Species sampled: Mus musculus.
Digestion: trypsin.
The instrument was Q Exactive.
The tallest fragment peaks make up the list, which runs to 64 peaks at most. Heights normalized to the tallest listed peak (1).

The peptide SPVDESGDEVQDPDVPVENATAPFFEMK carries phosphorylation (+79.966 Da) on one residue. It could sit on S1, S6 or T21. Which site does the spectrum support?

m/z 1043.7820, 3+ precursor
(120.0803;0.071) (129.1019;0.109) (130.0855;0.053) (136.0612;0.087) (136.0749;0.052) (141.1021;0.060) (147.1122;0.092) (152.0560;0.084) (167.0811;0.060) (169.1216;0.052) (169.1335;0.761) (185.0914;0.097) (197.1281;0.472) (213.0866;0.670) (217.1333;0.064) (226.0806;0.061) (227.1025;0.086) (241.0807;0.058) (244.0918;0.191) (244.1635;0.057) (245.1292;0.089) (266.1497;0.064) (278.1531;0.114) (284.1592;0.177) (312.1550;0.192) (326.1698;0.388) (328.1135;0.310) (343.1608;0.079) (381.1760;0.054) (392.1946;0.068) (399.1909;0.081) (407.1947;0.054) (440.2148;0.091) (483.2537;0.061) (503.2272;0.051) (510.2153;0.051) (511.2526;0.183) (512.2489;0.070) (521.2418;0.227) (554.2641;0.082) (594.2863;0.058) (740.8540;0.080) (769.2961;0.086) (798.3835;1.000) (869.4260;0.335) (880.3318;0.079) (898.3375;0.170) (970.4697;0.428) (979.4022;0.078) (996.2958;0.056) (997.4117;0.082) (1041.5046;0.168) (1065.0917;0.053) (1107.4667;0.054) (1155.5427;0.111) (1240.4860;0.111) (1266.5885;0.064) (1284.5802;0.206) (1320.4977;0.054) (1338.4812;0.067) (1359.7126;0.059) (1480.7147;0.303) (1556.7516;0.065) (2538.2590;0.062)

Site assignment: S6 (SPVDES[Phospho]GDEVQDPDVPVENATAPFFEMK). b2 at 185.0914, b3 at 284.1592 and b4 at 399.1909 can be matched with the modification on S6, but not with it on S1. Checked against y8 at 970.4697, y11 at 1284.5802 and y13 at 1480.7147: S6 fits, no fit for T21.

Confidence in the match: fairly confident, 90%
Other contenders: S[Phospho]PVDESGDEVQDPDVPVENATAPFFEMK, doubtful, 5%
Ions assigned for the leading candidate: 147.1122 is y1, 278.1531 is y2, 407.1947 is y3, 554.2641 is y4, 798.3835 is y6, 869.4260 is y7, 970.4697 is y8, 1041.5046 is y9, 1155.5427 is y10, 1284.5802 is y11, 1480.7147 is y13, 740.8540 is y13^2, 185.0914 is b2, 284.1592 is b3, 399.1909 is b4, 1338.4812 is b12, 129.1019 is y1-H2O, 130.0855 is y1-NH3, 512.2489 is y9-H2O^2, 1266.5885 is y11-H2O, 167.0811 is b2-H2O, 266.1497 is b3-H2O, 381.1760 is b4-H2O, 510.2153 is b5-H2O, 769.2961 is b8-H3PO4, 898.3375 is b9-H3PO4, 997.4117 is b10-H3PO4, 1240.4860 is b12-H3PO4, 169.1335 is internal PV-CO, 197.1281 is internal PV, 213.0866 is internal DP, 217.1333 is internal PF-CO, 244.0918 is internal QD, 245.1292 is internal PF, 312.1550 is internal PVD, 326.1698 is internal PVE, 328.1135 is internal DPD, 343.1608 is internal VQD, 392.1946 is internal PFF, 440.2148 is internal VQDP, 511.2526 is internal PVENA, 521.2418 is internal PFFE, 120.0803 is Imm-F